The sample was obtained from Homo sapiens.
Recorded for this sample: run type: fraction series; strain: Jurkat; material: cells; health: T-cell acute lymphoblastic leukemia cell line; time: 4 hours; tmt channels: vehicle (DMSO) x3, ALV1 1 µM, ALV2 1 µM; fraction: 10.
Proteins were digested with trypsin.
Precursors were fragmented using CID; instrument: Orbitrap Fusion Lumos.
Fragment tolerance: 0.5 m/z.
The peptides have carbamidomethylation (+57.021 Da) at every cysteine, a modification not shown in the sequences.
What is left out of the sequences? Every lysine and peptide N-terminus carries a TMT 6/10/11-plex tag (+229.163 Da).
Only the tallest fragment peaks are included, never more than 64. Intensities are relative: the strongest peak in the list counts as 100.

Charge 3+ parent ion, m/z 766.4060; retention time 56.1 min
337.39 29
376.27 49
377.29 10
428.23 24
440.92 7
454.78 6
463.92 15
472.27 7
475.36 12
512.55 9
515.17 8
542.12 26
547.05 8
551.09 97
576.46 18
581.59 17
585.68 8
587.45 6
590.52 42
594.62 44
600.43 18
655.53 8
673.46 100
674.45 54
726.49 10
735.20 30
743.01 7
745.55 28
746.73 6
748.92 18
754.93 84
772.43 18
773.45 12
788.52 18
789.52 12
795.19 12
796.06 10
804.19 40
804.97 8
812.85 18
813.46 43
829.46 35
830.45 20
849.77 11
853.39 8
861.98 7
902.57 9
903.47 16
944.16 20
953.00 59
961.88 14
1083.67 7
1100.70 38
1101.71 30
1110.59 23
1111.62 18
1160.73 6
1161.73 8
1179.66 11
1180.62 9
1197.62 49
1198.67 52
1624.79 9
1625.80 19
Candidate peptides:
1. ELQGDGPPSSPTNDPTVK | 0.99
Mods: only the fixed ones | Elemental formula: C93[13C]8H163N23[15N]2O35 | Calculated mass: 2296.1953 Da | Matched intensity: 62% | Cleavages seen: 13 of 17 | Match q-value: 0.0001 | From protein: Chromodomain-helicase-DNA-binding protein 3 (CHD3, Q12873) | Protein positions: 704-721 | Taxon: Homo sapiens | Precursor neutral mass: 2296.196 Da
Explained peaks:
337.39: y4^2
376.27: y1
377.29: y1 M+1
463.92: b7^2
472.27: b2
475.36: y2
547.05: b9-18^2
551.09: y8^2
576.46: y3
590.52: b10-18^2
594.62: y9^2
600.43: b3
655.53: y4-18
673.46: y4
674.45: y4 M+1
735.20: y12^2
772.43: b5
773.45: b5 M+1
788.52: y5
804.19: b14-18^2
812.85: b14^2
829.46: b6
830.45: b6 M+1
849.77: y15^2
902.57: y6
1083.67: y8-17
1100.70: y8
1101.71: y8 M+1
1110.59: b9
1111.62: b9 M+1
1179.66: b10-18
1180.62: b10-18 M+1
1197.62: b10
1624.79: b14